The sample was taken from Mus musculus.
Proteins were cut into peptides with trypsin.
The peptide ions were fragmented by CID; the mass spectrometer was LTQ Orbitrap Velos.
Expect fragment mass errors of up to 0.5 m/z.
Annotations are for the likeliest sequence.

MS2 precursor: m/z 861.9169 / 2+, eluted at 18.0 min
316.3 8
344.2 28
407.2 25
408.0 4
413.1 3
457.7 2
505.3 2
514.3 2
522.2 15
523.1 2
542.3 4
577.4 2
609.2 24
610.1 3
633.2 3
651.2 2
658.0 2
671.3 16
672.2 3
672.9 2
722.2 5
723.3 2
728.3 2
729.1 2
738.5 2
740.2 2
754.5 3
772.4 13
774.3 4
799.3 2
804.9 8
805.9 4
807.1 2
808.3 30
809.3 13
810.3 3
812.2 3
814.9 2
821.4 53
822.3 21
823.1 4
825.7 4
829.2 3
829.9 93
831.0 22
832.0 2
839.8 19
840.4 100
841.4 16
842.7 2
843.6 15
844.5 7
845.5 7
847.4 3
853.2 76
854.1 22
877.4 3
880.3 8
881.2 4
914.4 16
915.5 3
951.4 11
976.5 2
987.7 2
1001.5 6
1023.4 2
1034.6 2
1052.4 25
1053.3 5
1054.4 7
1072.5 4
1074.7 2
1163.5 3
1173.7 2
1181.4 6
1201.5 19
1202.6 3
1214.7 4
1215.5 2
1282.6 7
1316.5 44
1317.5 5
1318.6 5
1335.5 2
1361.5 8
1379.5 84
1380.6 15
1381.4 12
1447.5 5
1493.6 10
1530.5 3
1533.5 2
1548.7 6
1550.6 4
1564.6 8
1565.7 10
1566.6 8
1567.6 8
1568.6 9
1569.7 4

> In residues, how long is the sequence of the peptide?
Length: 14 residues.

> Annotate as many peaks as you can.
316.3	a1
344.2	b1
407.2	y3
408.0	y3 13C
413.1	a2
514.3	a3
522.2	y4
523.1	y4 13C
542.3	b3
651.2	y5
671.3	b4
672.2	b4 13C
722.2	y6
723.3	y6 13C
754.5	b5-H2O
772.4	b5
843.6	b6
844.5	b6 13C
853.2	p-H2O 2+
880.3	y8
881.2	y8 13C
914.4	b7
915.5	b7 13C
951.4	y9
1001.5	b8
1034.6	y10-H2O
1052.4	y10
1053.3	y10 13C
1054.4	b9-H2O
1072.5	b9
1163.5	y11-H2O
1181.4	y11
1201.5	b10
1202.6	b10 13C
1282.6	y12
1316.5	b11
1317.5	b11 13C
1361.5	y13-H2O
1379.5	y13
1380.6	y13 13C
1548.7	b13

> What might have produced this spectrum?
(tmt)-NPTETAASAEDMTR
Reliability: secure
Not ruled out: nothing close